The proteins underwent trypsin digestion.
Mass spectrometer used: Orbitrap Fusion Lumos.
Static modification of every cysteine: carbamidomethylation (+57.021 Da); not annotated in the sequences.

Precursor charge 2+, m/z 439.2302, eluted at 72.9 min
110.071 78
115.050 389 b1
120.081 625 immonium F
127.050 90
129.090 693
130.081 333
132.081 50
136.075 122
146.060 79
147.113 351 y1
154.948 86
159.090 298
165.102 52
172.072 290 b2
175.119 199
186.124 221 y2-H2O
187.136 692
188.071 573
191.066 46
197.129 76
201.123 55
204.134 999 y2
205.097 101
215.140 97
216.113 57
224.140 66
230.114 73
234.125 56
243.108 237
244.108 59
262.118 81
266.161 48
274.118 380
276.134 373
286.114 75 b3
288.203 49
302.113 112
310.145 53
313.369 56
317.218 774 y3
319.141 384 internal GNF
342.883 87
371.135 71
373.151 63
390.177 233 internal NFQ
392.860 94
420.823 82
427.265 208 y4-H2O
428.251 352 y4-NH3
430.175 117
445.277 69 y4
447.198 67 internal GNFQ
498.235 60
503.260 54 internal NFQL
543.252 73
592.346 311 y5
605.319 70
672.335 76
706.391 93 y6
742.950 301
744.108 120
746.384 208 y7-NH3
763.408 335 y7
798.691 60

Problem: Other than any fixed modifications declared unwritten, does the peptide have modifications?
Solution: Yes, report carbamylation on the N-terminus.

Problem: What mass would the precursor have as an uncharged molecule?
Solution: 876.446 Da, where the mass equals 2 times (m/z − 1.00728).

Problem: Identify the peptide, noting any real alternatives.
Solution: [Carbamyl]-AGNFQLGK
Match confidence: 90%